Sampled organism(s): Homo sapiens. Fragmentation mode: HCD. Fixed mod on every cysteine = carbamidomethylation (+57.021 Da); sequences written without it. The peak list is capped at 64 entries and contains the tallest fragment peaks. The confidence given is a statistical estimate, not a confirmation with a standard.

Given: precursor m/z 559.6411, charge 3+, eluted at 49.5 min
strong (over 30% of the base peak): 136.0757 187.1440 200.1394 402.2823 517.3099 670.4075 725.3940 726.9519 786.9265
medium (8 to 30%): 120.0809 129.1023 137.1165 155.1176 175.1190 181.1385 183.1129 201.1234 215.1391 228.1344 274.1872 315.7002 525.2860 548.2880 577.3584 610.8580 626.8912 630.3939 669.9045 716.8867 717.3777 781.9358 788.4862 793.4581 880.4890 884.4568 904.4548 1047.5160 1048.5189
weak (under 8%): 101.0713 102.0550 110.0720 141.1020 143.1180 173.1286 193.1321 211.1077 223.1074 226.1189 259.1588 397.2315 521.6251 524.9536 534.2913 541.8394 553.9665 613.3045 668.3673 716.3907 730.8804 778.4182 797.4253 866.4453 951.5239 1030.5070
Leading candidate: NLNDRLASYLDKVR (confidence 0.99)
Modifications: none | Molecular formula: C72H121N23O23 | Precursor mass error: +0.5 ppm | Neutral mass: 1675.901 Da | Order not fixed by the main ion series: none
Peak assignments: 136.0757 is immonium Y | 175.1190 is y1+ | 193.1321 is y3-NH3++ | 200.1394 is a2+ | 211.1077 is b2-NH3+ | 228.1344 is b2+ | 259.1588 is y4++ | 274.1872 is y2+ | 315.7002 is y5++ | 397.2315 is y6++ | 402.2823 is y3+ | 517.3099 is y4+ | 521.6251 is y13+++ | 553.9665 is p-NH3+++ | 610.8580 is y10++ | 613.3045 is b5+ | 630.3939 is y5+ | 668.3673 is y11++ | 716.3907 is y12-H2O++ | 716.8867 is y12-NH3++ | 725.3940 is y12++ | 781.9358 is y13++ | 793.4581 is y6+ | 797.4253 is b7+ | 866.4453 is b8-H2O+ | 880.4890 is y7+ | 884.4568 is b8+ | 951.5239 is y8+ | 1047.5160 is b9+